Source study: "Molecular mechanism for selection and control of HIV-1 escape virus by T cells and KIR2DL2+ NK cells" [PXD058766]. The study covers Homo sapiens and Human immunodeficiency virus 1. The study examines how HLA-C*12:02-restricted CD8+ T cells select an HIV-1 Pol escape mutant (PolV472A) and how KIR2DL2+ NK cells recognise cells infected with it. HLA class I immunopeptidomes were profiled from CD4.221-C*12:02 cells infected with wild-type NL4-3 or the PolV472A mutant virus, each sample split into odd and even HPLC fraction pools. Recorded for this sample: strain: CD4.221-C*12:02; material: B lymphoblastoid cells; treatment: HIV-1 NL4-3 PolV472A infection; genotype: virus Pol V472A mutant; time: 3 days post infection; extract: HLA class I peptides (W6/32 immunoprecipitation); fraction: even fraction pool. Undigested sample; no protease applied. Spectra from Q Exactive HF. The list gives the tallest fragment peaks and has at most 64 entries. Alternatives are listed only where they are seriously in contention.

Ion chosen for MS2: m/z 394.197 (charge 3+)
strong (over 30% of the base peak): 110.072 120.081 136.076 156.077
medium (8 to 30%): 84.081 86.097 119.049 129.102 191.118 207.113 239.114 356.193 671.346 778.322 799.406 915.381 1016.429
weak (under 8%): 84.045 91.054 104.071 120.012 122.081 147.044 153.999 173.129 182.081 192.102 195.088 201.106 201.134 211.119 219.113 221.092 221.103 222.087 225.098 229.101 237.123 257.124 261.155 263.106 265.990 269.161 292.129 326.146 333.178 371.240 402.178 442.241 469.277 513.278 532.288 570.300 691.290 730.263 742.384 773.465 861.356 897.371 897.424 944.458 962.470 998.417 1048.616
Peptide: FAYGATGAGKTH (very high)
Mods: none
Formula: C53H77N15O16
Monoisotopic mass: 1179.5673 Da
Intensity explained: 61%
Bonds covered: 9 of 11
Protein: Kinesin-like protein KIF18B (KIF18B, Q86Y91)
Protein positions: 106-117
Species: Homo sapiens
Precursor neutral mass: 1179.569 Da
Order taken from the database: F1-A2, G9-K10
Fragment matches: 84.081: Imm-K-NH3, 110.072: Imm-H, 120.081: Imm-F, 136.076: Imm-Y, 156.077: y1, 191.118: a2, 219.113: b2, 221.092: int. YG, 239.114: y2-H2O, 257.124: y2, 292.129: int. AYG, 442.241: y4, 513.278: y5, 570.300: y6, 671.346: y7, 742.384: y8, 799.406: y9, 944.458: y10-H2O, 962.470: y10